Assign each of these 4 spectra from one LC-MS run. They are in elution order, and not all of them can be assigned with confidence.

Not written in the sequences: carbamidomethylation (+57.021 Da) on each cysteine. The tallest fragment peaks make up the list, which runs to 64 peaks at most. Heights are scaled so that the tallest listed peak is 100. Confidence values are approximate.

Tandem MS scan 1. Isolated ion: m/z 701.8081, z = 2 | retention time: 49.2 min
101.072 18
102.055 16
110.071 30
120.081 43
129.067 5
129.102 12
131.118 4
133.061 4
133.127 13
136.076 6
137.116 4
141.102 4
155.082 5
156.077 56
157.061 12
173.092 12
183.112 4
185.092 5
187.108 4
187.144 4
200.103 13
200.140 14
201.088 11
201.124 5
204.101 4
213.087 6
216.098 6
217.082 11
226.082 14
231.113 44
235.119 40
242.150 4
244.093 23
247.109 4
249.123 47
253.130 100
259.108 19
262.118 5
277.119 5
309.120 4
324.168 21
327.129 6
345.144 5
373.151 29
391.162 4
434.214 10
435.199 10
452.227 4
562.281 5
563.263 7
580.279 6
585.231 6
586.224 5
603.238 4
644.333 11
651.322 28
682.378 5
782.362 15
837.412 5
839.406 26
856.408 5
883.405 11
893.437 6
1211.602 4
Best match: EFNETMAQQAPH
Match probability: 99%
Chemical formula: C59H87N17O21S | Calculated mass: 1401.5983 Da | Observed mass: 1401.602 Da
Fragment assignments: 156.077 y1; 253.130 y2; 324.168 y3; 452.227 y4; 580.279 y5; 651.322 y6; 782.362 y7; 883.405 y8; 277.119 b2; 391.162 b3; 235.119 y2-H2O; 434.214 y4-H2O; 435.199 y4-NH3; 563.263 y5-NH3; 259.108 b2-H2O; 373.151 b3-H2O; 603.238 b5-H2O; 102.055 a1; 249.123 a2; 200.103 internal AQ; 216.098 internal NE-CO; 226.082 internal NE-H2O; 244.093 internal NE; 262.118 internal FN; 327.129 internal NET-H2O; 345.144 internal NET; 101.072 Imm-Q; 110.071 Imm-H; 120.081 Imm-F

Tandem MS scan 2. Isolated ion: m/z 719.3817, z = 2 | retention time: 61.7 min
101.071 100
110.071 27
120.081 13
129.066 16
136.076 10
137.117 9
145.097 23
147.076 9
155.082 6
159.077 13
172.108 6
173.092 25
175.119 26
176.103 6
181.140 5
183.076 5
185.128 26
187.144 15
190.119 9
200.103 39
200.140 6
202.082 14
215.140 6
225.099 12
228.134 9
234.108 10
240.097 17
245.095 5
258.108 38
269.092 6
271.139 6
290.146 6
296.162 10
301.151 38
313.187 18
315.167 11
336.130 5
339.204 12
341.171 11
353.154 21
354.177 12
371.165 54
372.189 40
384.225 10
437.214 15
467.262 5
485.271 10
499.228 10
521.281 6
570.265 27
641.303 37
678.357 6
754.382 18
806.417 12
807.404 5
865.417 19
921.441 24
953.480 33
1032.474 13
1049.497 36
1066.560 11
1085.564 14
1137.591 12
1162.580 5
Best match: TAQALAQLAAQHSQ
Match probability: 99%
Chemical formula: C60H100N20O21 | Calculated mass: 1436.7372 Da | Observed mass: 1436.749 Da
Fragment assignments: 147.076 y1; 234.108 y2; 371.165 y3; 499.228 y4; 570.265 y5; 641.303 y6; 754.382 y7; 953.480 y9; 1066.560 y10; 1137.591 y11; 173.092 b2; 301.151 b3; 372.189 b4; 485.271 b5; 129.066 y1-H2O; 353.154 y3-H2O; 865.417 y8-NH3; 155.082 b2-H2O; 354.177 b4-H2O; 467.262 b5-H2O; 145.097 a2; 172.108 internal AQ-CO; 185.128 internal AL; 200.103 internal AQ; 225.099 internal HS; 271.139 internal AQA; 313.187 internal QAL; 384.225 internal AQAL; 101.071 Imm-Q; 110.071 Imm-H

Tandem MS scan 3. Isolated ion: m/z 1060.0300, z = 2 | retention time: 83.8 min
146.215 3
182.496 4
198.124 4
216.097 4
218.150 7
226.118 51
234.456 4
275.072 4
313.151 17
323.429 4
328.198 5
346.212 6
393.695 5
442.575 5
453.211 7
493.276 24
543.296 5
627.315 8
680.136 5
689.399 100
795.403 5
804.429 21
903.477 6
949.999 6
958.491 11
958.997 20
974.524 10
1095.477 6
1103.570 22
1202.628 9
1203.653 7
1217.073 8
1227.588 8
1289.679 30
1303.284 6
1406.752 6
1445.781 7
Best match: AMPQSGTGVSVEAVDPVFQAK as its M+1 isotope
Match probability: 60%
Close rivals: AMPQ[Deamidated]SGTGVSVEAVDPVFQAK (confidence 25%)
The extra dalton could be deamidation or an isotope peak.
Observed mass: 2118.045 Da (M+1 peak)
Fragment assignments under the best match: 218.150 y2; 346.212 y3; 493.276 y4; 689.399 y6; 804.429 y7; 903.477 y8; 974.524 y9; 1103.570 y10; 1202.628 y11; 1289.679 y12; 1445.781 y14; 958.491 y19^2+; 328.198 y3-H2O; 198.124 internal PQ-CO; 216.097 internal QS; 226.118 internal PQ; 313.151 internal PQS; 543.296 internal PVFQA; 958.997 y19^2+ M+1

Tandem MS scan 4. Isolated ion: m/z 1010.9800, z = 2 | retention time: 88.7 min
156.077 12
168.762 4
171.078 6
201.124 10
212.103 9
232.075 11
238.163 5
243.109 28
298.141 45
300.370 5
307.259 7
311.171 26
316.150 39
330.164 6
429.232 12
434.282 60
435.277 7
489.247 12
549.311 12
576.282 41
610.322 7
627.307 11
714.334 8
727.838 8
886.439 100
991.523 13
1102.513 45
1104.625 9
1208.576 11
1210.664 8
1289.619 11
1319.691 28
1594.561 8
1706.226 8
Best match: DSLLDTSSVSEPNVSFVSH as its M+1 isotope
Match probability: 90%
Chemical formula: C86H134N22O34 | Calculated mass: 2018.9433 Da | Observed mass: 2019.945 Da (M+1 peak)
Fragment assignments: 156.077 y1; 243.109 y2; 489.247 y4; 576.282 y5; 886.439 y8; 1102.513 y10; 316.150 b3; 429.232 b4; 298.141 b3-H2O; 627.307 b6-H2O; 714.334 b7-H2O; 201.124 internal SL; 212.103 internal PN; 311.171 internal PNV; 330.164 internal LDT

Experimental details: This one is from Homo sapiens. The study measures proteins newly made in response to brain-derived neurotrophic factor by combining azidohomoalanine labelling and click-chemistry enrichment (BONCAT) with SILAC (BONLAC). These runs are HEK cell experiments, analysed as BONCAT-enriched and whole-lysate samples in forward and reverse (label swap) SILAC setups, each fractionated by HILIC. Recorded for this sample: material: cultured cells; fraction: HILIC fraction 11. Fragmentation | HCD.